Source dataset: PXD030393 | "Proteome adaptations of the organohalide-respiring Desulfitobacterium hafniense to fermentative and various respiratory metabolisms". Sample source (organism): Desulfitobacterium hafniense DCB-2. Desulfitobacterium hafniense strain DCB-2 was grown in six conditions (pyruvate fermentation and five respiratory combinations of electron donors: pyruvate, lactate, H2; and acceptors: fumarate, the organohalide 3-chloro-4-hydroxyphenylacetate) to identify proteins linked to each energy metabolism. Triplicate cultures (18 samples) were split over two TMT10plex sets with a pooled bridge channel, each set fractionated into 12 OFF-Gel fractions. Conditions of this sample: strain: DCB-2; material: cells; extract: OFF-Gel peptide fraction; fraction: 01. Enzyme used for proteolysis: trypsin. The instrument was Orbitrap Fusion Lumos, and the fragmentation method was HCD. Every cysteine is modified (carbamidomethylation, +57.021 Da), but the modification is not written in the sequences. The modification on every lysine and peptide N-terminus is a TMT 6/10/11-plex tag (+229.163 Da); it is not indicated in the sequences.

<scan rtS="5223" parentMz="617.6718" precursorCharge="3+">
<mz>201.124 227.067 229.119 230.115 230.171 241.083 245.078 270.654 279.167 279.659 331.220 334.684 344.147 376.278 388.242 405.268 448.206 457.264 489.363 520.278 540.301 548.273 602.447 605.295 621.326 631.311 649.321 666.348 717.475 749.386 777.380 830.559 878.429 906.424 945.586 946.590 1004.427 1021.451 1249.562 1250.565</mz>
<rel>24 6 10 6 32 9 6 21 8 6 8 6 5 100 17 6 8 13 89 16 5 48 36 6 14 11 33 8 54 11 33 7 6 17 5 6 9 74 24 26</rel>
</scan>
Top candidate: TGCTQEDIDLLK
Estimated probability: 0.99
Mass error: +4.0 ppm | Share of listed intensity explained: 89% | From protein: CRISPR-associated protein TM1801 (Dhaf_2185, B8FSK8) | Organism: Desulfitobacterium hafniense | Observed mass: 1849.994 Da | Order not shown by the fragments: none
Annotation:
y1 +K: 376.28
y2 +L: 489.36
y3 +L: 602.45
y4 +D: 717.48
y5 +I: 830.56
y6 +D: 945.59
b1 +T: 331.22
b2 +G: 388.24
b3 +C: 548.27
b4 +T: 649.32
b5 +Q: 777.38
b6 +E: 906.42
b7 +D: 1021.45
b9 +ID: 1249.56
b4-H2O: 631.31
b7-NH3: 1004.43
a3: 520.28
a4: 621.33
a5: 749.39
a6: 878.43
internal DI-CO: 201.12
internal ED-H2O: 227.07
internal DI: 229.12
internal TQ: 230.12
internal ED: 245.08
internal DID: 344.15
cleaved tag: 230.17
y6 iso1: 946.59
b9 iso1: 1250.57